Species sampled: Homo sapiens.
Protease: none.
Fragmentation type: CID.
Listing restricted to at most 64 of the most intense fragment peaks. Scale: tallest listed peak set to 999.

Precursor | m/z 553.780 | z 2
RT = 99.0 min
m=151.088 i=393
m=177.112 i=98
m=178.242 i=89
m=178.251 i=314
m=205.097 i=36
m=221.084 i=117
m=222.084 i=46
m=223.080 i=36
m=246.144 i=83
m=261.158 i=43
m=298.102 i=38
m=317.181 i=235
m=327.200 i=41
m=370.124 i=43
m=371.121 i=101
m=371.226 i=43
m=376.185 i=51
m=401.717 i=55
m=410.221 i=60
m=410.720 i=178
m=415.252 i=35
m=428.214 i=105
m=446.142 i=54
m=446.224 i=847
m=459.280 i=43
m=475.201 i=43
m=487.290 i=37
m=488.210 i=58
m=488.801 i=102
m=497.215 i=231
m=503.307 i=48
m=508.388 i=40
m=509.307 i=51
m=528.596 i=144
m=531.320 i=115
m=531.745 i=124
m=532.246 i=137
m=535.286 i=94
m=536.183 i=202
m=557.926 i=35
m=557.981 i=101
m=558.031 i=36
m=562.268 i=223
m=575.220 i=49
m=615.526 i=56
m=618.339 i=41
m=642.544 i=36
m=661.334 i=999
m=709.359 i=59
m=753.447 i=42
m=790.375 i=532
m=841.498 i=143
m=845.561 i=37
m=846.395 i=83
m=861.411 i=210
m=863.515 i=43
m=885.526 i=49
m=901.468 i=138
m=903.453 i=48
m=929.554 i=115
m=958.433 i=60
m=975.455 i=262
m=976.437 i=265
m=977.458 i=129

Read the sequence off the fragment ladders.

A precursor at m/z 553.780 with charge 2+ means a neutral mass of 1105.545 Da.

y ions, from the C-terminus, starting at water plus a proton (19.018):
y2 246.144: +227.126 = a gap that fits A + R, or L/I + N, or Q + V (order open)
y3 317.181: +71.037 = A
y4 446.224: +129.043 = E
y? 846.395: +400.171 = a gap (residues unknown)
MH+ - last y ion: 260.16 = a gap that fits F + L/I (order open)

b ions, from the N-terminus, starting at a proton (1.007):
b2 261.158: +260.151 = a gap that fits F + L/I (order open)
b3 376.185: +115.027 = D
b4 562.268: +186.083 = W
b5 661.334: +99.066 = V
b6 790.375: +129.041 = E
b7 861.411: +71.036 = A
b8 975.455: +114.044 = N
Gap between the last b ion and the whole peptide (MH+, less water): 113.09 = L/I

Reading, N- to C-terminus: <260.151>DWVEANL (unresolved stretches are given as masses). Mass does not tell L from I, so L stands for either.

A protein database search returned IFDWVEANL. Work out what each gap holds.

- IF: calculated 260.152, observed 260.151
Whole peptide: calculated 1105.544 Da, measured 1105.545.

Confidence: 0.99
Annotation: y2 = 246.144, b2 = 261.158, y3 = 317.181, b3 = 376.185, y4-H2O = 428.214, y4 = 446.224, b4 = 562.268, b5 = 661.334, b6 = 790.375, y7 = 846.395, b7 = 861.411, b8-NH3 = 958.433, b8 = 975.455, y8-NH3 = 976.437